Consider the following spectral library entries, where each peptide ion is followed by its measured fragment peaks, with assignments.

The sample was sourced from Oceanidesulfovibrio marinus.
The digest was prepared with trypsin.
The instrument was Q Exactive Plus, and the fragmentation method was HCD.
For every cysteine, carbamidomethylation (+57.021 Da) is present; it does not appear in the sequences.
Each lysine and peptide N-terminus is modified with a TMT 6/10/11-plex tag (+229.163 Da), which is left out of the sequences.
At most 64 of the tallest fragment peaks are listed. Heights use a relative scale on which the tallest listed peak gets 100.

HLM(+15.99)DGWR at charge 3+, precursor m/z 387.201
110.07 34 immonium H
141.10 31
144.07 5
146.08 5
156.08 40
158.09 7 y1-NH3
159.09 9 immonium W
162.08 6
164.09 5
169.10 31
170.12 26
173.15 4
175.12 30 y1
175.16 5
179.14 5
180.10 5
180.14 7
183.15 5
184.12 19 b1 2+
194.66 4
207.11 7
221.76 4
224.10 8
226.12 8
226.66 6
227.11 4
230.17 52 tag ion
240.66 9 b2 2+
248.18 18
251.67 33
260.18 5
260.68 79
282.18 6
290.69 5
294.13 5
297.14 5
301.21 5
306.14 5
326.70 27
327.21 32
339.23 17 a1
339.69 7
357.27 14
359.28 13
365.18 6
365.87 25 parent-CH4SO 3+
367.23 100 b1
370.14 4
376.27 29
414.29 7
418.22 43 y3
475.34 8
480.31 20 b2
491.30 22
499.34 4
533.25 32 y4
539.34 4
545.33 7
546.33 15
547.33 4
604.39 26
616.28 23 y5-CH4SO
617.37 12
680.28 5 y5
Confidence: high, 98%